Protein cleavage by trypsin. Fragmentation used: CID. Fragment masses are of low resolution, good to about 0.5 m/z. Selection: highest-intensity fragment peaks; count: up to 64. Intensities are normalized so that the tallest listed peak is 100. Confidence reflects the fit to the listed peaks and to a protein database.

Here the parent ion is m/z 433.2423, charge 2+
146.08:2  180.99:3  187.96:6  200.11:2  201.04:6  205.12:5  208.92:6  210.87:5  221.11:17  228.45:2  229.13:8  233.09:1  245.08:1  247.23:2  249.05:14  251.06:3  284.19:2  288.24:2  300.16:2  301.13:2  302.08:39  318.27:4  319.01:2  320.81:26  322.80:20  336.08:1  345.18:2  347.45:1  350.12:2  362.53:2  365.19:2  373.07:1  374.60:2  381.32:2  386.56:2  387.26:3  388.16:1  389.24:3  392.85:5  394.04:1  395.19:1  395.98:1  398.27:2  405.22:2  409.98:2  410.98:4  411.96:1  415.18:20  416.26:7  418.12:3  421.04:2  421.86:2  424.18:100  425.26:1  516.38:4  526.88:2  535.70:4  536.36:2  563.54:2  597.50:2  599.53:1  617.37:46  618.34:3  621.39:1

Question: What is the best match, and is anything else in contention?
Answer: TFTEVLR
Assignment confidence: 0.85
Alternatives: none

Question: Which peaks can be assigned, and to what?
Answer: 387.26 y3 | 516.38 y4 | 617.37 y5 | 249.05 b2 | 350.12 b3 | 221.11 a2 | 424.18 precursor-H2O^2 | 388.16 y3 13C | 618.34 y5 13C